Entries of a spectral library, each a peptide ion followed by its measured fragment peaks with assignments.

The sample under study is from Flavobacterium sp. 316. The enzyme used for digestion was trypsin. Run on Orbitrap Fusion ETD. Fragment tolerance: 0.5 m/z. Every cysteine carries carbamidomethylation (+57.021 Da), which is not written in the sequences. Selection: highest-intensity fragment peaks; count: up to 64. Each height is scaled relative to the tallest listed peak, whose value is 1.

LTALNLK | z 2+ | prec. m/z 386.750
125.24 | 0.212
127.17 | 0.073
129.18 | 0.427 y1-H2O
130.17 | 0.249
142.21 | 0.833
143.18 | 0.101
145.14 | 0.194
147.13 | 0.485 y1
152.09 | 0.405
155.10 | 0.192
156.08 | 0.072
157.13 | 0.297
169.17 | 0.217
170.15 | 0.067
173.20 | 0.489
174.14 | 0.053
175.20 | 0.082
183.17 | 0.142
185.16 | 0.375
186.26 | 0.066
187.18 | 1.000 a2
188.14 | 0.072
197.19 | 0.301 b2-H2O
200.12 | 0.440
201.25 | 0.082
211.18 | 0.067
215.19 | 0.679 b2
216.13 | 0.633
217.14 | 0.095
226.29 | 0.056
228.17 | 0.735
229.21 | 0.099
241.16 | 0.103
242.23 | 0.124 y2-H2O
243.21 | 0.076
260.20 | 0.616 y2
268.24 | 0.130 b3-H2O
273.17 | 0.151
286.21 | 0.246 b3
299.20 | 0.896
300.23 | 0.182
329.32 | 0.132
339.22 | 0.115
357.21 | 0.483
374.25 | 0.662 y3
375.23 | 0.165 y3 13C
382.20 | 0.126
400.27 | 0.332
401.34 | 0.100
410.25 | 0.087
412.35 | 0.090
428.31 | 0.077
468.32 | 0.059
470.30 | 0.077 y4-NH3
485.34 | 0.066 a5
487.37 | 0.409 y4
488.35 | 0.124 y4 13C
513.36 | 0.121 b5
541.40 | 0.060 y5-NH3
558.38 | 0.709 y5
559.34 | 0.271 y5 13C
642.51 | 0.058 y6-NH3
659.39 | 0.458 y6
660.49 | 0.217 y6 13C
Match confidence: near certain

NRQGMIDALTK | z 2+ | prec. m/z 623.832
129.21 | 1.000 y1-H2O
130.15 | 0.687
136.19 | 0.407
147.20 | 0.698 y1
159.07 | 0.303
169.18 | 0.128
175.21 | 0.336
185.22 | 0.284
186.18 | 0.174
187.22 | 0.355
195.11 | 0.150
199.17 | 0.279
213.21 | 0.157
215.16 | 0.259
216.11 | 0.142
221.13 | 0.484
225.04 | 0.293
230.20 | 0.273 y2-H2O
235.24 | 0.136
236.18 | 0.137
239.15 | 0.169
240.23 | 0.151
242.17 | 0.161
243.28 | 0.131
244.17 | 0.131
246.11 | 0.156
248.24 | 0.692 y2
271.18 | 0.167 b2
294.20 | 0.134
322.22 | 0.637
323.24 | 0.152
341.42 | 0.132
346.26 | 0.137
353.25 | 0.145
361.29 | 0.126 y3
408.46 | 0.218 b7^2+
421.66 | 0.124
432.45 | 0.293 y4
433.31 | 0.143
437.35 | 0.142
438.23 | 0.121
485.40 | 0.362
486.36 | 0.172
508.03 | 0.128
542.02 | 0.145
550.73 | 0.154
587.34 | 0.244 b5
596.56 | 0.144
615.39 | 0.135
617.37 | 0.147
700.37 | 0.173 b6
802.55 | 0.175
815.48 | 0.680 b7
816.42 | 0.277 b7 13C
818.43 | 0.163
886.36 | 0.631 b8
887.45 | 0.411 b8 13C
916.44 | 0.310
971.55 | 0.281 a9
972.62 | 0.236
999.64 | 0.370 b9
1000.50 | 0.213 b9 13C
1021.59 | 0.208
1033.49 | 0.151
Match confidence: near certain

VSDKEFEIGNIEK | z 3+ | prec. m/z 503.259
120.23 | 0.207 F immonium
121.25 | 0.084
127.19 | 0.159
129.14 | 1.000 y1-H2O
130.21 | 0.187
136.16 | 0.160
147.13 | 0.262 y1
155.08 | 0.201
157.04 | 0.078
159.09 | 0.195 a2
172.11 | 0.354
173.15 | 0.072
187.21 | 0.171 b2
195.20 | 0.083 y3^2+
226.21 | 0.122
230.18 | 0.096
240.14 | 0.119
244.15 | 0.128
258.09 | 0.237
274.09 | 0.168 a3
276.20 | 0.244 y2
277.17 | 0.102
285.27 | 0.151
295.21 | 0.097
313.11 | 0.089
331.14 | 0.086
357.15 | 0.090
369.22 | 0.086
373.24 | 0.095
386.60 | 0.101
389.23 | 0.089 y3
414.27 | 0.087
437.18 | 0.119
442.22 | 0.131
458.69 | 0.127
460.23 | 0.263
495.40 | 0.098
522.27 | 0.098
523.36 | 0.110
541.33 | 0.143 b5-H2O
559.29 | 0.137 b5
560.29 | 0.756 y5
561.32 | 0.248 y5 13C
603.85 | 0.142 y10^2+
621.36 | 0.094
622.49 | 0.139
673.37 | 0.265 y6
674.49 | 0.110 y6 13C
686.50 | 0.072
696.53 | 0.089
705.08 | 0.195 y12^2+
706.49 | 0.081 b6
736.24 | 0.080
769.52 | 0.096
802.48 | 0.137 y7
803.54 | 0.069 y7 13C
817.41 | 0.077 b7-H2O
833.30 | 0.088
834.49 | 0.091
835.41 | 0.146 b7
949.49 | 0.233 y8
950.44 | 0.142 y8 13C
1078.57 | 0.123 y9
1079.51 | 0.116
Match confidence: near certain